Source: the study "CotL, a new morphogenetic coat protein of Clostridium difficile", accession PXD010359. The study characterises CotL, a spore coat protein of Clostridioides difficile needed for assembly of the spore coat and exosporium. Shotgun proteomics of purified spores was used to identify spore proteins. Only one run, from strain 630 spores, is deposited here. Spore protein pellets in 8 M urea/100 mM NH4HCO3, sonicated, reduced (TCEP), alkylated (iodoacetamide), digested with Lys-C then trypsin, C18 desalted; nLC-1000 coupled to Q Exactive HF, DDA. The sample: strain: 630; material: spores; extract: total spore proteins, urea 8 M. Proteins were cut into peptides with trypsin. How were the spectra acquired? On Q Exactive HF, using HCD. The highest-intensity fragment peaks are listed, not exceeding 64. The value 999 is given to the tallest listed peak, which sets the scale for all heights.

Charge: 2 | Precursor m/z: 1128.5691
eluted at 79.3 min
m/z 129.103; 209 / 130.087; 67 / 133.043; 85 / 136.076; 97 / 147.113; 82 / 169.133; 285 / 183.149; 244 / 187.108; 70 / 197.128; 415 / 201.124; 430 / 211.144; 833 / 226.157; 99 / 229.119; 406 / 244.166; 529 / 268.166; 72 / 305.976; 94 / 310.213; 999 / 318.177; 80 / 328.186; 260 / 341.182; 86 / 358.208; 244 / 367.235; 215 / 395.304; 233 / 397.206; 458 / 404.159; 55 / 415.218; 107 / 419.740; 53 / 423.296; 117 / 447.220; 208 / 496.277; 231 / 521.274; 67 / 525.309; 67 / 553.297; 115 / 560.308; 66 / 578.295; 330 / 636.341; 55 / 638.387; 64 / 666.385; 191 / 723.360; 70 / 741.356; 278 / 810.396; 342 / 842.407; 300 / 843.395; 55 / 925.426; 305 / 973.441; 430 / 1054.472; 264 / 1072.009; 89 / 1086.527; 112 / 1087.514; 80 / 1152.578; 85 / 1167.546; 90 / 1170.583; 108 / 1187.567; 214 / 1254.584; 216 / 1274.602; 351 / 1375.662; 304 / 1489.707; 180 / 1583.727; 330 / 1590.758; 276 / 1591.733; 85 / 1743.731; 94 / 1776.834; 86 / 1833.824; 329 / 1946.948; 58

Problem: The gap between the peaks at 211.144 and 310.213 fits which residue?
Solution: Spacing 99.069 -> valine (V), residue mass 99.068.

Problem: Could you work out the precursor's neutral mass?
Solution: 2255.124 Da = 2 × (m/z − 1.00728).

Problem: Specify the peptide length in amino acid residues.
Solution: It contains 21 residues.

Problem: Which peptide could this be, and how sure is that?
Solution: IPVLGGETNTSTIMTYGYNPK
Chance of being right: 99%
Lower-ranked matches: none

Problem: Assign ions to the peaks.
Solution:
- y1-H2O, 129.10
- y1-NH3, 130.09
- immonium Y, 136.08
- y1, 147.11
- int(PV-CO), 169.13
- a2, 183.15
- int(PV), 197.13
- b2, 211.14
- y2-H2O, 226.16
- y2, 244.17
- b3, 310.21
- y3-NH3, 341.18
- y3, 358.21
- int(PVLG), 367.24
- a4, 395.30
- b4, 423.30
- y4, 521.27
- int(PVLGGE), 553.30
- y5, 578.30
- a7, 638.39
- b7, 666.39
- y6, 741.36
- y7, 842.41
- y8, 973.44
- y20²⁺, 1072.01
- y9, 1086.53
- b12-H2O, 1152.58
- b12, 1170.58
- y10, 1187.57
- y11, 1274.60
- y12, 1375.66
- y13, 1489.71
- y14, 1590.76
- y16, 1776.83
- y17, 1833.82
- y18, 1946.95